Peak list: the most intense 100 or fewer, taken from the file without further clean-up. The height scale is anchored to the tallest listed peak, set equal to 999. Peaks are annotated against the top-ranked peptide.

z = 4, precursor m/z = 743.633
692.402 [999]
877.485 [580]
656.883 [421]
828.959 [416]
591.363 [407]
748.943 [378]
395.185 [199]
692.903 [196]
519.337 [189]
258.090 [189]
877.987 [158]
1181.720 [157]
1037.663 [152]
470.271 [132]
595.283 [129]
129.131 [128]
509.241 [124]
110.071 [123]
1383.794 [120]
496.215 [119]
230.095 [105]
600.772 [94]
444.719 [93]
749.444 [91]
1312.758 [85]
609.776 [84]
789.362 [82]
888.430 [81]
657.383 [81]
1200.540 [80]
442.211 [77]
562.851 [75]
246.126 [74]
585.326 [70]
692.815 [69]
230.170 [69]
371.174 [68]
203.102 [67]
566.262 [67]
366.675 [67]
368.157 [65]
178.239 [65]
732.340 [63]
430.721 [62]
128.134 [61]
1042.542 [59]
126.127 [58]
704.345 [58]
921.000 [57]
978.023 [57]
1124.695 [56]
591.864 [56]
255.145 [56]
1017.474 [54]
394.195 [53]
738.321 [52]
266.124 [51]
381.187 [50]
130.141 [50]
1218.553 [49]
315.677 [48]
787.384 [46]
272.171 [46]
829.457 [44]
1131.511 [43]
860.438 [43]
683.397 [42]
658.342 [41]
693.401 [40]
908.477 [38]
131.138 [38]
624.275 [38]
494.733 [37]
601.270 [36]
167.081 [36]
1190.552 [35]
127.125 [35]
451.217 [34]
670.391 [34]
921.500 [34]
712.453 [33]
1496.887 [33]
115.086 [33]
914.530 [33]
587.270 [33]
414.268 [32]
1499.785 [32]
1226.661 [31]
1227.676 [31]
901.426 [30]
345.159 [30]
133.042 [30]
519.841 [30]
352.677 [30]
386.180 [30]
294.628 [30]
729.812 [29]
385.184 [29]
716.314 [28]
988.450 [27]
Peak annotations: 272.171 y2, 470.271 y4, 414.268 y5(2+), 1037.663 y7, 519.337 y7(2+), 1124.695 y8, 562.851 y8(2+), 1181.720 y9, 591.363 y9(2+), 1312.758 y10, 656.883 y10(2+), 1383.794 y11, 692.402 y11(2+), 1496.887 y12, 748.943 y12(2+), 828.959 y13(2+), 877.485 y14(2+), 585.326 y14(3+), 921.000 y15(2+), 978.023 y16(2+), 1042.542 y17(2+), 368.157 b3, 496.215 b4, 595.283 b5, 732.340 b6, 366.675 b6(2+), 789.362 b7, 395.185 b7(2+), 888.430 b8, 444.719 b8(2+), 1017.474 b9, 509.241 b9(2+), 1131.511 b10, 566.262 b10(2+), 1218.553 b11, 609.776 b11(2+), 738.321 b13(2+), 255.145 y2-NH3, 683.397 y11-H2O(2+), 386.180 b7-H2O(2+), 1200.540 b11-H2O, 600.772 b11-H2O(2+), 729.812 b13-NH3(2+), 203.102 a2, 704.345 a6, 860.438 a8, 1190.552 a11, 230.095 internal PC(cam)-CO, 258.090 internal PC(cam), 266.124 internal HQ, 345.159 internal C(cam)IA, 371.174 internal PC(cam)I, 442.211 internal PC(cam)IA, 110.071 immonium H, 133.042 immonium C(cam), 230.170 cleaved tag, 126.127 tag reporter, 127.125 tag reporter, 128.134 tag reporter, 129.131 tag reporter, 130.141 tag reporter, 131.138 tag reporter, 519.841 y7(2+)+i, 591.864 y9(2+)+i, 601.270 b11-H2O(2+)+i, 657.383 y10(2+)+i, 692.903 y11(2+)+i, 693.401 y11(2+)+2i, 749.444 y12(2+)+i, 829.457 y13(2+)+i, 877.987 y14(2+)+i, 921.500 y15(2+)+i
Rank 1: TEHQVHGVENSPC(cam)IAMGSPLK(tmt)PTPR
Reliability: almost certain, 99%
Theoretical neutral mass: 2970.5007 Da | Intensity explained: 88% | Backbone bonds with an ion: 19 of 24 | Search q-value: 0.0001 | Source protein: Cordon-bleu ubiquitin-like domain-containing protein (COBLL1, A0ABI7ZK83) | Residues: 934-958 | Taxon: Felis catus

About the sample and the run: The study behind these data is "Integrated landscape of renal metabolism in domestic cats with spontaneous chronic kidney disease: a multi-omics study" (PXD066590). Species sampled: Felis catus. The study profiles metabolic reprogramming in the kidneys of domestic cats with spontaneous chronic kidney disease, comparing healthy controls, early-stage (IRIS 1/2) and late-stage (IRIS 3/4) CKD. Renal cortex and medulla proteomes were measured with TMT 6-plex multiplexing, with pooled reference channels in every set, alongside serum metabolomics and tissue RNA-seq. Conditions of this sample: material: kidney medulla. Peptides were produced with trypsin as the protease. Acquisition was done on Orbitrap Fusion Lumos.